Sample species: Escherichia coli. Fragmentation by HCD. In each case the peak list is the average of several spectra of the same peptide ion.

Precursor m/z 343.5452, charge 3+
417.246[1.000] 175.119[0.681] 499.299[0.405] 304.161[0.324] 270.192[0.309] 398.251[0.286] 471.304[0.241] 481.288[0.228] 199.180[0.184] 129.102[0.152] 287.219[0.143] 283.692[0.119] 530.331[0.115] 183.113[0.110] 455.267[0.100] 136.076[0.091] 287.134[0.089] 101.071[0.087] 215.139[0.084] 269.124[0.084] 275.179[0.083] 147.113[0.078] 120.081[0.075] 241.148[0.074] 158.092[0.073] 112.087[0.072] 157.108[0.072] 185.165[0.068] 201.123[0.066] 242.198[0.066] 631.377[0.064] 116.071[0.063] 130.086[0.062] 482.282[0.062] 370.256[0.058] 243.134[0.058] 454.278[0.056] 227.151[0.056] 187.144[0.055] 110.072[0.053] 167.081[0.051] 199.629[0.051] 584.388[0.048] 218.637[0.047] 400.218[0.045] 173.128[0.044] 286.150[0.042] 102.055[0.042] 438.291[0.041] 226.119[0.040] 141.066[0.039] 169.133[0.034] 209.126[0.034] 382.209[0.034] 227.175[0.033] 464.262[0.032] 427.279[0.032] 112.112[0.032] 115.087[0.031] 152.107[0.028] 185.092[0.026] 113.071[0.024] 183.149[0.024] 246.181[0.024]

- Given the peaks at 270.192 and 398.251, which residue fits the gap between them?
  The peaks are 128.059 apart, matching glutamine (Q) with residue mass 128.059.

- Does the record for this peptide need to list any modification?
  No modifications to list.

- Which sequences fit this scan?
  RLQTIIER
Confidence: 99%

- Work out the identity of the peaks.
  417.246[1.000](y3) 175.119[0.681](y1) 499.299[0.405](b4) 304.161[0.324](y2) 270.192[0.309](b2) 398.251[0.286](b3) 471.304[0.241](a4) 481.288[0.228](b4-H2O) 199.180[0.184](internal II-CO) 129.102[0.152](none) 287.219[0.143](none) 283.692[0.119](none) 530.331[0.115](y4) 183.113[0.110](none) 455.267[0.100](none) 136.076[0.091](none) 287.134[0.089](y2-NH3) 101.071[0.087](immonium Q) 215.139[0.084](internal TI) 269.124[0.084](none) 275.179[0.083](none) 147.113[0.078](none) 120.081[0.075](none) 241.148[0.074](b4-H2O 2+) 158.092[0.073](y1-NH3) 112.087[0.072](immonium R-NH3) 157.108[0.072](y1-H2O) 185.165[0.068](none) 201.123[0.066](none) 242.198[0.066](a2) 631.377[0.064](y5) 116.071[0.063](none) 130.086[0.062](none) 482.282[0.062](none) 370.256[0.058](a3) 243.134[0.058](internal IE) 454.278[0.056](none) 227.151[0.056](none) 187.144[0.055](internal TI-CO) 110.072[0.053](none) 167.081[0.051](none) 199.629[0.051](b3 2+) 584.388[0.048](none) 218.637[0.047](none) 400.218[0.045](y3-NH3) 173.128[0.044](none) 286.150[0.042](y2-H2O) 102.055[0.042](immonium E) 438.291[0.041](none) 226.119[0.040](none) 141.066[0.039](none) 169.133[0.034](none) 209.126[0.034](y3 2+) 382.209[0.034](none) 227.175[0.033](internal II) 464.262[0.032](none) 427.279[0.032](none) 112.112[0.032](none) 115.087[0.031](none) 152.107[0.028](none) 185.092[0.026](none) 113.071[0.024](none) 183.149[0.024](none) 246.181[0.024](none)

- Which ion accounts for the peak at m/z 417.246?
  At m/z 417.246: y3, corresponding to the last 3 residues (IER), charge 1+.

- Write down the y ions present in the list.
  y1, y2, y3, y4 and y5.